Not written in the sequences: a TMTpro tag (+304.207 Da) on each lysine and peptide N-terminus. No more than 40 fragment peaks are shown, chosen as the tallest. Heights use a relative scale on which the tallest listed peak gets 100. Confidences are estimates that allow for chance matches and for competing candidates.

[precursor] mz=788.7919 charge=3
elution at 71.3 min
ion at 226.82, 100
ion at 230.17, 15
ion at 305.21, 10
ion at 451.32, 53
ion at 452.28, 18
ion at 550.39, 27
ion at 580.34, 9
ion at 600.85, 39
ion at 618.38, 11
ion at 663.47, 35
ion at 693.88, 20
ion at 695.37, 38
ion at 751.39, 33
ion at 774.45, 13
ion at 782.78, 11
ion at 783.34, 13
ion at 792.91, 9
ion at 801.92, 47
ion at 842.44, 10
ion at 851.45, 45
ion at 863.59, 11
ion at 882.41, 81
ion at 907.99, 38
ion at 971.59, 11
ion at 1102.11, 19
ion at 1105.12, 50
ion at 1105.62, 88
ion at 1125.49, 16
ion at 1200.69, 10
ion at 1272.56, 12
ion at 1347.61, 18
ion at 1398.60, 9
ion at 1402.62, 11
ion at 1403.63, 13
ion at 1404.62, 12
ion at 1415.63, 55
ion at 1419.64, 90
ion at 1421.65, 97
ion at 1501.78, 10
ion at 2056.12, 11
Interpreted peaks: 451.32: y1+ +K, 550.39: y2+ +V, 663.47: y3+ +L, 863.59: y5+ +TV, 618.38: b3+ +VVD, 1200.69: b8+, 600.85: b8++, 693.88: b10++ +AD, 1501.78: b11+ +D, 751.39: b11++, 801.92: b12++ +T, 851.45: b13++ +V, 907.99: b14++ +L, 971.59: b6-NH3+, 792.91: b12-H2O++, 842.44: b13-H2O++, 782.78: prec-H2O+++, 305.21: cleaved tag
Candidate: VVDRLTPDADDTVLVK
ID confidence: 99%
Molecular formula: C92[13C]14H180N22[15N]4O33
Calculated mass: 2363.3557 Da
Intensity explained: 35%
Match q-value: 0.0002
Measured neutral mass: 2363.354 Da

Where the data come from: Peptides were produced with trypsin as the protease. What were the spectra measured on? Orbitrap Fusion Lumos.